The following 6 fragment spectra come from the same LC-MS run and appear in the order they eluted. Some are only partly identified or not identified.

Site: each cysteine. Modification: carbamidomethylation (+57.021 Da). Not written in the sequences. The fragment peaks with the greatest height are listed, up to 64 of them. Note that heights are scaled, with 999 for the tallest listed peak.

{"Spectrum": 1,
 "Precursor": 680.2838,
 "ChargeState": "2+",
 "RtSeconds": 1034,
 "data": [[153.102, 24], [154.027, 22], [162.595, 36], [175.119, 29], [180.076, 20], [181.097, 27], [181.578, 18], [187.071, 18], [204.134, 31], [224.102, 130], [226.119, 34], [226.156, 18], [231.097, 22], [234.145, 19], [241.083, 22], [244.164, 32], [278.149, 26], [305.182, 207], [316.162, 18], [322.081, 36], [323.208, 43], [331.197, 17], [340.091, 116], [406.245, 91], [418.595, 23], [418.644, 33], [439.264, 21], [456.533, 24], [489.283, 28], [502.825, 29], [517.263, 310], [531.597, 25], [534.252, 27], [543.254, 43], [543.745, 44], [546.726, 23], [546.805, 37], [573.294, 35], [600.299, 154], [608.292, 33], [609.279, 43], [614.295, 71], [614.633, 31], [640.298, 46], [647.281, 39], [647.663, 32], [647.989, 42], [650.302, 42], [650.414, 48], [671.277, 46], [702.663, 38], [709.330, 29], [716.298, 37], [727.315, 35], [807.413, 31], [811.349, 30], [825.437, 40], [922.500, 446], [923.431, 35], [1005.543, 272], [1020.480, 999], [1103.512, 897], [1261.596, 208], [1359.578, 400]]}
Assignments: 204.134 y(2) +GK, 305.182 y(3) +T, 517.263 y(5) +PD, 923.431 y(8) +PKT(+79.97), 1020.480 y(9) +P, 340.091 b(3) +GTT(+79.97), 600.299 y(6)-H3PO4, 825.437 y(8)-H3PO4, 922.500 y(9)-H3PO4, 1103.512 y(10)-H3PO4, 322.081 b(3)-H2O, 671.277 parent-H2O^2, 226.156 internal-PK, 323.208 internal-PPK, 716.298 internal-PPKT(+79.97)PD
First choice: GTT(+79.97)PPKT(+79.97)PDTGK [70%]; else GT(+79.97)TPPKT(+79.97)PDTGK [30%]

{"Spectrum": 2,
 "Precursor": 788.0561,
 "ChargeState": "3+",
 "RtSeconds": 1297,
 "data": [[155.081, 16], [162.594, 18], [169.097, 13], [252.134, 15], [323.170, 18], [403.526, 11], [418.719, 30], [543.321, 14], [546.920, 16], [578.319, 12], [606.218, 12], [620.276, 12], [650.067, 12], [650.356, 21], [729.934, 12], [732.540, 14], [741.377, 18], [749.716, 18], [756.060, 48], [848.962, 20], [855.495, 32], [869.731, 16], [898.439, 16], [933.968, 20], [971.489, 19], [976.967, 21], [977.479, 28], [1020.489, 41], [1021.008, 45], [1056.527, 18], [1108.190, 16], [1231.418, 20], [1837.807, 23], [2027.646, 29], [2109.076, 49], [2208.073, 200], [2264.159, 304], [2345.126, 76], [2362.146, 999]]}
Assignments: 543.321 y(5), 855.495 y(8) +PSK, 976.967 y(19)^2, 1020.489 y(20)^2 +S, 2208.073 y(22) +PA, 155.081 b(2) +PG, 252.134 b(3) +P, 323.170 b(4) +A, 848.962 y(17)-H3PO4^2, 971.489 y(20)-H3PO4^2, 2362.146 parent
First choice: PGPASSATNVGASSRS(+79.97)PSKTVAPR [55%]; else PGPASSATNVGASS(+79.97)RSPSKTVAPR [10%]; else PGPASSATNVGAS(+79.97)SRSPSKTVAPR [10%]; else PGPASSAT(+79.97)NVGASSRSPSKTVAPR [10%]; else anything else [15%]
Source protein: Protein transport protein Sec61 subunit beta (LOC113116634, A0A6P6R4H3)

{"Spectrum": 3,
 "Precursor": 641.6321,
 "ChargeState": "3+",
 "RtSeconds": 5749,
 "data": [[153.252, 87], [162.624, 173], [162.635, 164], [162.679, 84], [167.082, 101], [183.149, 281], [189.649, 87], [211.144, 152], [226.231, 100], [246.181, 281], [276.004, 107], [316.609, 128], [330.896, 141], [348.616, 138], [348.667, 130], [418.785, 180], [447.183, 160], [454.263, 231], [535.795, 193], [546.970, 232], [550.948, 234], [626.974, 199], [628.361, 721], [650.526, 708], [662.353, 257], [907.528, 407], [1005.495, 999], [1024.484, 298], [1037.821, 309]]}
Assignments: 246.181 y(2) +VK, 628.361 y(6), 1005.495 y(9) +PIS(+79.97), 447.183 b(4), 907.528 y(9)-H3PO4, 454.263 y(9)-H3PO4^2
First choice: ADIM(+15.99)SEPSAPIS(+79.97)PGLDVK [60%]; else anything else [40%]

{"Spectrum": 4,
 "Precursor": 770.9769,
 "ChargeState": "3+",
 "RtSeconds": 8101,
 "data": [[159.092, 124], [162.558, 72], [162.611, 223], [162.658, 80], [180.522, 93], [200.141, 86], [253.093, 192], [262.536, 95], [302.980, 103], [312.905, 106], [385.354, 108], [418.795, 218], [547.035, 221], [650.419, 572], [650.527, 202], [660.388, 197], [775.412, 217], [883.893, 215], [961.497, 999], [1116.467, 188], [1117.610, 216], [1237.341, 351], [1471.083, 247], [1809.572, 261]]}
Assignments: 660.388 y(6), 775.412 y(7) +D, 961.497 y(8) +W, 1237.341 b(10), 159.092 immonium W
First choice: RGTDQS(+79.97)DDS(+79.97)DIWDDTALIK [25%]; else RGT(+79.97)DQS(+79.97)DDSDIWDDTALIK [20%]; else RGT(+79.97)DQSDDS(+79.97)DIWDDTALIK [15%]; else anything else [40%]

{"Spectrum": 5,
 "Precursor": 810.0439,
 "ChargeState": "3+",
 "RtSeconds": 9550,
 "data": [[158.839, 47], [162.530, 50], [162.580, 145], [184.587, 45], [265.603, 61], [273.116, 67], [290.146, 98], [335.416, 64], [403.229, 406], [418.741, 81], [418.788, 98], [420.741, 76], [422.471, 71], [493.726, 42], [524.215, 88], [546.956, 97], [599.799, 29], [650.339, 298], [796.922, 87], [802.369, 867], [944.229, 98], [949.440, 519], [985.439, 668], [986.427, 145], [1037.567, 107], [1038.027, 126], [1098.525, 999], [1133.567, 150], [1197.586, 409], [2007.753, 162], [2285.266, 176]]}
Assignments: 290.146 y(2) +RD, 403.229 y(3) +L, 524.215 y(9)^2, 985.439 b(8), 1098.525 b(9) +L, 1197.586 b(10) +V, 273.116 y(2)-NH3, 802.369 y(8)-H3PO4, 949.440 y(9)-H3PO4, 1133.567 y(11)-H3PO4
First choice: NIAHYEEQLVALFGS(+79.97)SADLRD [50%]; else NIAHYEEQLVALFGSS(+79.97)ADLRD [35%]
Source protein: cAMP-dependent protein kinase type II-alpha regulatory subunit (LOC113093969, A0A6P6P2Q5)

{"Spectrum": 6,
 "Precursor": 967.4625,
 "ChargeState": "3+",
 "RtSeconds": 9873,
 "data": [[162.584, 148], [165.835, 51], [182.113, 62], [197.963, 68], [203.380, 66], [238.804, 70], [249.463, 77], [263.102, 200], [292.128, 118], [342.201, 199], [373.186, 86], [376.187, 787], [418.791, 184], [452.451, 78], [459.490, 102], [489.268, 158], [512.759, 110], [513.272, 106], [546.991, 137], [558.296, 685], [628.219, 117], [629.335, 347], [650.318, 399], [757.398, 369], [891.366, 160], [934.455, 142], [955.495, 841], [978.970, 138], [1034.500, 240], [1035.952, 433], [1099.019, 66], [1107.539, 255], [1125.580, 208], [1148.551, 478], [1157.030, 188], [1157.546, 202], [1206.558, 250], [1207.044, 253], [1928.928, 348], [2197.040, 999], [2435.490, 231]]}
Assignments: 558.296 y(6), 629.335 y(7) +A, 757.398 y(9) +GA, 955.495 y(11) +PT, 1035.952 y(20)^2, 1157.030 y(22)^2 +EL, 1206.558 y(23)^2 +V, 263.102 b(2) +FD, 376.187 b(3) +L, 489.268 b(4) +L, 373.186 y(4)-NH3, 512.759 y(12)-H3PO4^2, 1125.580 y(13)-H3PO4, 1157.546 y(23)-H3PO4^2, 342.201 internal-DLL
First choice: FDLLVELFQDEEKATS(+79.97)PTGAAPATGGR [85%]; else anything else [15%]
Bond coverage: 9 of 26
Source protein: Unconventional myosin-Va (LOC113061820, A0A6P6LTF3)

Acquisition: The specimen is from Carassius carassius. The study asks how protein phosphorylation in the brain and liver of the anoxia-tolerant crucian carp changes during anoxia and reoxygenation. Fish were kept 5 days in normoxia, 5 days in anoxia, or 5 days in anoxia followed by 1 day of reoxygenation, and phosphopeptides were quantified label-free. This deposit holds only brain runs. Conditions of this sample: material: brain; extract: phosphopeptides (TiO2 enrichment). Proteolytic enzyme: trypsin. Acquisition was done on Q Exactive.